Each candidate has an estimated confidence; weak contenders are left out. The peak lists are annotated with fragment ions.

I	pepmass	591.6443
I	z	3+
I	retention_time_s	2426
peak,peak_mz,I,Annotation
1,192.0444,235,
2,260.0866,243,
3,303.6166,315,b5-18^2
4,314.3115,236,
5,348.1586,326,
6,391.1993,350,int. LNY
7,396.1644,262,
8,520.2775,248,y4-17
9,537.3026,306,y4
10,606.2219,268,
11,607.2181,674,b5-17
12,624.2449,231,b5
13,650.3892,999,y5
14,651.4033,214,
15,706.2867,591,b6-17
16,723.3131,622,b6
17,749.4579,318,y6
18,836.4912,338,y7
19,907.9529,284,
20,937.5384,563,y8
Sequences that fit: {"QNEHDVLTSVLNYLK": "99%"}
Formula: C78H125N21O26
Calculated monoisotopic mass: 1771.9105 Da
Cleavages seen: 7 of 14
Order not shown by the fragments: Q1-D5, N12-K15

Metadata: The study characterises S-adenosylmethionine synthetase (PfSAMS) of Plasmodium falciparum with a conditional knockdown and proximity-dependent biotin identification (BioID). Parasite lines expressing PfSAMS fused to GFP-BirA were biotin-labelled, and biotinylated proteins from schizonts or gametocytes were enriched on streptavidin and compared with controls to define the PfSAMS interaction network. Sample conditions: organism: Plasmodium falciparum; strain: NF54; extract: streptavidin pull-down of biotinylated proteins; method: nanoLC-MS/MS Orbitrap Exploris 480 DDA positive mode. Cleaved with trypsin. The spectra were recorded with HCD fragmentation.